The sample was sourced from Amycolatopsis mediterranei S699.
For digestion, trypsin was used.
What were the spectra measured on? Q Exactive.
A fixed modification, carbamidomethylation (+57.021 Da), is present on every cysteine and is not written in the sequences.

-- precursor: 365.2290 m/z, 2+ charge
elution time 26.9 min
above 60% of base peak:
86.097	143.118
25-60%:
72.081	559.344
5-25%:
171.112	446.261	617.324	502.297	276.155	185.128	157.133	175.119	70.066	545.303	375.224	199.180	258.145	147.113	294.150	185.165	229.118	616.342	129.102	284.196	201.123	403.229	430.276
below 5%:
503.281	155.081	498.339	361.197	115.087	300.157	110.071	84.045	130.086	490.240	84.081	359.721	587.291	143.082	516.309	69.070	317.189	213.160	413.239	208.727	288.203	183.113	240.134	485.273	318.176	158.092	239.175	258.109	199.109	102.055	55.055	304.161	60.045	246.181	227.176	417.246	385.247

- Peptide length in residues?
  The peptide has 7 residues.

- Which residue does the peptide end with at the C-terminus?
  K = lysine.

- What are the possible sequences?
  AVIAVEK [near certain]

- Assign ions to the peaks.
  147.113: y1, 276.155: y2, 375.224: y3, 446.261: y4, 559.344: y5, 171.112: b2, 284.196: b3, 129.102: y1-H2O, 130.086: y1-NH3, 258.145: y2-H2O, 143.118: a2, 157.133: IA-CO internal, 185.128: IA internal, 185.165: VI-CO internal, 201.123: VE-CO internal, 213.160: VI internal, 229.118: VE internal, 300.157: AVE internal, 413.239: IAVE internal, 72.081: imm(V), 84.045: imm(E-H2O), 84.081: imm(K-NH3), 86.097: imm(L/I), 102.055: imm(E)

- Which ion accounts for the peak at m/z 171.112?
  Identity of m/z 171.112: b2 - the first 2 residues (AV), charge 1+.

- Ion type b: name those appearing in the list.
  b2 and b3.